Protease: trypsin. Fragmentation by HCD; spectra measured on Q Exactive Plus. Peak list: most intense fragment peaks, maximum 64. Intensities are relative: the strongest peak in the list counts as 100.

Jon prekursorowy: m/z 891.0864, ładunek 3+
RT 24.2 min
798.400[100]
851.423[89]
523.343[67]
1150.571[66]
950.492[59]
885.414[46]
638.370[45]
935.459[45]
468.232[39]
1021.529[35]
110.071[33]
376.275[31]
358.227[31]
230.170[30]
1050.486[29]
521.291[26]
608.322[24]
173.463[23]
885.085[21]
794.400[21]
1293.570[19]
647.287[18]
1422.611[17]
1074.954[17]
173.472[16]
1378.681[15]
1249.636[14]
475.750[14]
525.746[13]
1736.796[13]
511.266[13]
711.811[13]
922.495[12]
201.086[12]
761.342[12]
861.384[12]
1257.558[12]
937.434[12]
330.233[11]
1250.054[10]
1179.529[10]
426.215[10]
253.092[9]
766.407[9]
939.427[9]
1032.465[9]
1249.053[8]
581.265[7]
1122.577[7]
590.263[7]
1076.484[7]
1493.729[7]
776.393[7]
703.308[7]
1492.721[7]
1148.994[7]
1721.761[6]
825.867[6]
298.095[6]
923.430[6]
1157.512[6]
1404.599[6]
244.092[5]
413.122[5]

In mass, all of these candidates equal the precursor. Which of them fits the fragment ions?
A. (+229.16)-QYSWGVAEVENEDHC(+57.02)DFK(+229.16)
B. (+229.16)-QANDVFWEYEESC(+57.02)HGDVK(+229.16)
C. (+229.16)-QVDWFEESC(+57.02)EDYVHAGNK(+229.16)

(+229.16)-QYSWGVAEVENEDHC(+57.02)DFK(+229.16), listed as A. b and y ions matched to peaks: 35 for A, 3 for B and 4 for C.

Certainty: 99%
Assigned peaks: H immonium at 110.07, int AE at 201.09, tag ion at 230.17, int EN at 244.09, int DH at 253.09, int HC(+57.02) at 298.10, a1 at 330.23, b1 at 358.23, y1 at 376.28, int DHC(+57.02) at 413.12, y5 2+ at 468.23, b2 at 521.29, y2 at 523.34, y6 2+ at 525.75, y7-H2O 2+ at 581.27, y7 2+ at 590.26, b3 at 608.32, y3 at 638.37, y8 2+ at 647.29, y9 2+ at 711.81, y10 2+ at 761.34, a4 at 766.41, b4-H2O at 776.39, b4 at 794.40, y4 at 798.40, y11 2+ at 825.87, b5 at 851.42, y12 2+ at 861.38, precursor-H2O 3+ at 885.09, precursor-NH3 3+ at 885.41, a6 at 922.50, y5 at 935.46, b14 2+ at 937.43, y14 2+ at 939.43, b6 at 950.49, b7 at 1021.53, y15 2+ at 1032.47, y6 at 1050.49, b16 2+ at 1074.95, a8 at 1122.58, y17-NH3 2+ at 1148.99, b8 at 1150.57, y17 2+ at 1157.51, y7 at 1179.53, b9 at 1249.64, y8 at 1293.57, b10 at 1378.68, y9-H2O at 1404.60, y9 at 1422.61, b11 at 1492.72, b11 iso1 at 1493.73, y12 at 1721.76, b13 at 1736.80